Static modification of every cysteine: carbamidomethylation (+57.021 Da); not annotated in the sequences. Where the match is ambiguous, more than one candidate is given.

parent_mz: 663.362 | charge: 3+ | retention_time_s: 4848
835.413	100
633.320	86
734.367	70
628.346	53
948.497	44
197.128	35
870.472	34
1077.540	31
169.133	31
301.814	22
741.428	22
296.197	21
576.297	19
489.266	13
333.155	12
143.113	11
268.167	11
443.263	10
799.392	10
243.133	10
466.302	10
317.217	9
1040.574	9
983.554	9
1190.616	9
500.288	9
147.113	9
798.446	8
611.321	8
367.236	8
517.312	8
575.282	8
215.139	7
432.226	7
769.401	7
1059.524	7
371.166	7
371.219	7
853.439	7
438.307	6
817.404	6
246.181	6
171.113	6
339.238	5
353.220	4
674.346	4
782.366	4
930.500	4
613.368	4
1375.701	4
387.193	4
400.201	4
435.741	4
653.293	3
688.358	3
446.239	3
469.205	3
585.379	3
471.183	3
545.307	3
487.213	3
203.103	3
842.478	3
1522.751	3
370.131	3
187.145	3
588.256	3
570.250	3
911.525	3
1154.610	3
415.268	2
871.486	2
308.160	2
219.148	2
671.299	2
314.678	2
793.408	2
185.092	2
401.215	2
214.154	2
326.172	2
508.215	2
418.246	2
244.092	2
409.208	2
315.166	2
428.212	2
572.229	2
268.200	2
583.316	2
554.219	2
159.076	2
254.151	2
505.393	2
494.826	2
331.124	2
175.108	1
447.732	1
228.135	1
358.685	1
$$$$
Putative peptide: GLPVVFGQIEITTGSGDAVK, probability 99%
Formula: C89H146N22O29
Explained intensity: 73%
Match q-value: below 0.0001
Protein: Fucose-specific lectin (SMACR_08704, A0A8S8ZP26)
Neutral mass: 1987.064 Da
Ion assignments:
- 147.113: y1+
- 246.181: y2+
- 317.217: y3+
- 489.266: y5+
- 576.297: y6+
- 633.320: y7+
- 734.367: y8+
- 835.413: y9+
- 948.497: y10+
- 1077.540: y11+
- 1190.616: y12+
- 1375.701: y14+
- 688.358: y14++
- 171.113: b2+
- 268.167: b3+
- 367.236: b4+
- 466.302: b5+
- 613.368: b6+
- 798.446: b8+
- 911.525: b9+
- 1040.574: b10+
- 308.160: y7-H2O++
- 358.685: y8-H2O++
- 817.404: y9-H2O+
- 409.208: y9-H2O++
- 1059.524: y11-H2O+
- 339.238: a4+
- 438.307: a5+
- 585.379: a6+
- 159.076: TG internal
- 169.133: PV-CO internal
- 175.108: TT-CO internal
- 185.092: TT-H2O internal
- 187.145: IT-CO internal
- 197.128: PV internal
- 203.103: TT internal
- 215.139: IT internal
- 243.133: IE internal
- 244.092: GDA internal
- 296.197: PVV internal
- 331.124: SGDA internal
- 333.155: FGQ internal
- 428.212: GQIE internal
- 432.226: VFGQ internal
- 443.263: PVVF internal
- 446.239: FGQI internal
- 500.288: PVVFG internal
- 628.346: PVVFGQ internal

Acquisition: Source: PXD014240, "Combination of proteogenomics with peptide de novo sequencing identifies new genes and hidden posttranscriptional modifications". The sample derives from Sordaria macrospora. Sample details: strain: R19027 (wild type); genotype: wild type; genome: PRJNA391581; material: mycelium; time: 7 days; medium: BMM liquid medium; method: trypsin digestion, pH 8. Cleavage enzyme: trypsin.